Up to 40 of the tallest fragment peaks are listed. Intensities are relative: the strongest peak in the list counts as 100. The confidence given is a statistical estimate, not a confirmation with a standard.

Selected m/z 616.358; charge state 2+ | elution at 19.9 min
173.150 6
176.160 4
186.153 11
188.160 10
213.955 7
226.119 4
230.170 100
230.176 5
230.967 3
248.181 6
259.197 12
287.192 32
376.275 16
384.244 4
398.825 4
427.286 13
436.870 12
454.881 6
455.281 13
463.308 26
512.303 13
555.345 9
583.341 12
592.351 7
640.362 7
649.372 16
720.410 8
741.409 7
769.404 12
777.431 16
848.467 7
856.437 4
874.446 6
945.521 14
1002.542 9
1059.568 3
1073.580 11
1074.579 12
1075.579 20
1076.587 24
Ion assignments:
- 376.275: y1
- 720.410: y4
- 848.467: y5
- 945.521: y6
- 287.192: b1
- 384.244: b2
- 512.303: b3
- 856.437: b6
- 259.197: a1
- 230.170: cleaved tag
Sequence: [+229.1629]-GPQESQK[+229.1629]
Match probability: 70%
Not ruled out: [+229.1629]-GPQEQSK[+229.1629], probability 15%; other, probability 15%
Two adjacent residues could be the other way round.

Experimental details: organism=Mus musculus. Insoluble proteome of hippocampus from 12-month-old wild-type and N40K transgenic mice (splicing-related Alzheimer's disease model) was profiled to find protein changes in insoluble fractions. Samples were TMT-multiplexed and fractionated by basic pH reverse-phase chromatography before LC-MS/MS. Recorded for this sample: run type: fraction series; material: hippocampus; time: 12 months of age; extract: RIPA-insoluble fraction (8 M urea, 2% SDS); tmt mix: wild type and N40K transgenic; fraction: 35. Digestion of the proteins employed trypsin. Fragmentation by HCD; spectra measured on Q Exactive HF.